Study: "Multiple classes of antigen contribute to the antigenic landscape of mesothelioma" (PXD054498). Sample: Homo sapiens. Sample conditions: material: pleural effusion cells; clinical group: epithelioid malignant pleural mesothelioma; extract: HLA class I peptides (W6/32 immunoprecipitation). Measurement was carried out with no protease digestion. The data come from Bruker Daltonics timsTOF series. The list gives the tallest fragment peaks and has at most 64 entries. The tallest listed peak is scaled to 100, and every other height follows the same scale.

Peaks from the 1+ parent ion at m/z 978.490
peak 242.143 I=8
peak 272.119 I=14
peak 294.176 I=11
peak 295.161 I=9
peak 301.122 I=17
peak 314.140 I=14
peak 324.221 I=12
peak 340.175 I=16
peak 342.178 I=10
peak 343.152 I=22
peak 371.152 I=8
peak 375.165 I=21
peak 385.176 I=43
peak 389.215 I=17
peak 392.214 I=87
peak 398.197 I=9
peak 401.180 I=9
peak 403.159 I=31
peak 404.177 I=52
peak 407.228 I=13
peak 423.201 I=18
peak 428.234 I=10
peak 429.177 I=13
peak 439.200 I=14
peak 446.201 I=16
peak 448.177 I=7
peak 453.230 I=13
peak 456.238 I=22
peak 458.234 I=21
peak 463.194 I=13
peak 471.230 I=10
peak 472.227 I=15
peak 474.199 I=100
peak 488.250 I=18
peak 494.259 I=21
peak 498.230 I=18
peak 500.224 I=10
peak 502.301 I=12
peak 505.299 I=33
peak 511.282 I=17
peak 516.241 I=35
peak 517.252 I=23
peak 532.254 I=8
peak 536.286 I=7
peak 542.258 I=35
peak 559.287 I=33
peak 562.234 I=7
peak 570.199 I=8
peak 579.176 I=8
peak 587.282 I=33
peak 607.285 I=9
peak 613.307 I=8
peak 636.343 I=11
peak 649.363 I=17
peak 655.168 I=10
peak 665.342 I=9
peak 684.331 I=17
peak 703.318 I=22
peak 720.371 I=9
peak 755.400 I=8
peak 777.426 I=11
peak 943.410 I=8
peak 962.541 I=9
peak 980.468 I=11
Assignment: AEAMALPLY
Confidence: fair, 80%
Also possible: SPSAMLPIY (speculative, 10%)
Measured neutral mass: 977.483 Da
Fragment ions (first sequence): 272.119 = b3, 295.161 = y2, 324.221 = internal-LPL, 375.165 = a4, 392.214 = y3, 403.159 = b4, 446.201 = a5, 474.199 = b5, 505.299 = y4, 559.287 = a6, 587.282 = b6, 684.331 = b7